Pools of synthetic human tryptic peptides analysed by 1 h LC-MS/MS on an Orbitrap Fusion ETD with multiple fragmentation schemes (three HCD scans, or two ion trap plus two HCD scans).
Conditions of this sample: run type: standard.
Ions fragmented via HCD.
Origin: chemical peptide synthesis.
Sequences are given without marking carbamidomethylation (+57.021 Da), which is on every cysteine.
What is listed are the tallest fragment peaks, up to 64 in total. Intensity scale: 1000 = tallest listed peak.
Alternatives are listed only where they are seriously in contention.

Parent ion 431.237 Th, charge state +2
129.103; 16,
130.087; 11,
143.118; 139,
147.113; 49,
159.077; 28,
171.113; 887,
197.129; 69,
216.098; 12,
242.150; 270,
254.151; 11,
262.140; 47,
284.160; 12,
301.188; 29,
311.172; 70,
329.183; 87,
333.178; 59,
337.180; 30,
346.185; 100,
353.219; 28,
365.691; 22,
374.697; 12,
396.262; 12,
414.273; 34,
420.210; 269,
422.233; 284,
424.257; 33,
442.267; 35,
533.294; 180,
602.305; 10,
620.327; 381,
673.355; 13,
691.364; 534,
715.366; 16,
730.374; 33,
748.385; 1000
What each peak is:
y1 +K: 147.113
y2 +D: 262.140
y3 +A: 333.178
y4 +S: 420.210
y5 +L: 533.294
y6 +S: 620.327
y7 +A: 691.364
y7^2: 346.185
y8 +G: 748.385
y8^2: 374.697
b2 +LG: 171.113
b3 +A: 242.150
b4 +S: 329.183
b5 +L: 442.267
b8 +SAD: 715.366
y1-H2O: 129.103
y1-NH3: 130.087
y7-H2O: 673.355
y7-H2O^2: 337.180
y8-H2O: 730.374
y8-H2O^2: 365.691
b4-H2O: 311.172
b5-H2O: 424.257
a2: 143.118
a4: 301.188
a5: 414.273
p-H2O^2: 422.233
int. AS: 159.077
int. GAS: 216.098
Match: LGASLSADK (99%)
Formula: C36H64N10O14; Calculated monoisotopic mass: 860.4603 Da; Intensity explained: 97%; Observed mass: 860.459 Da; Residues the ladder does not order: none